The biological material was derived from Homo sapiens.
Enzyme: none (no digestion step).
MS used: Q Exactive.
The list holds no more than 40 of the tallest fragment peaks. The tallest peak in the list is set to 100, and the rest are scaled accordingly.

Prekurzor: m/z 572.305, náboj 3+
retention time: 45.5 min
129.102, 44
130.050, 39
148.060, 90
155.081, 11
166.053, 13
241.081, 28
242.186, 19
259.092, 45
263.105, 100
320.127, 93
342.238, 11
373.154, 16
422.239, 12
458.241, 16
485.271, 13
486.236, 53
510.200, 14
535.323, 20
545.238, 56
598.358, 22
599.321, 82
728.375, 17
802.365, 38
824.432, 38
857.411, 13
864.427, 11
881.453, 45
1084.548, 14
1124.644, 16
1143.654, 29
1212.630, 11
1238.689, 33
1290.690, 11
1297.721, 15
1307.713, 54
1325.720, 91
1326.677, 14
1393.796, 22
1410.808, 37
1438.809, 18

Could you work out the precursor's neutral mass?
Mass (neutral) 1713.893 Da, computed as (m/z − 1.00728) × 3.

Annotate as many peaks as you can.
{"y1 +E": 148.060, "b2 +LK": 242.186, "b4 +QD": 485.271, "b5 +I": 598.358, "b9": 1124.644, "b10 +N": 1238.689, "b11 +S": 1325.720, "b12 +L": 1438.809, "y1-18": 130.050, "y2-18": 259.092, "y10-18": 1212.630, "b11-18": 1307.713, "a11": 1297.721, "a12": 1410.808}

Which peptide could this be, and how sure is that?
{"LKQDILYLHNSLEE": "99%"}

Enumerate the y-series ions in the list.
y1.

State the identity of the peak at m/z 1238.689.
That peak, m/z 1238.689, is b10: the first 10 residues (LKQDILYLHN), charge 1+.

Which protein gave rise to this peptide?
EF-hand calcium-binding domain-containing protein 14 (EFCAB14, O75071), residues 263 to 276.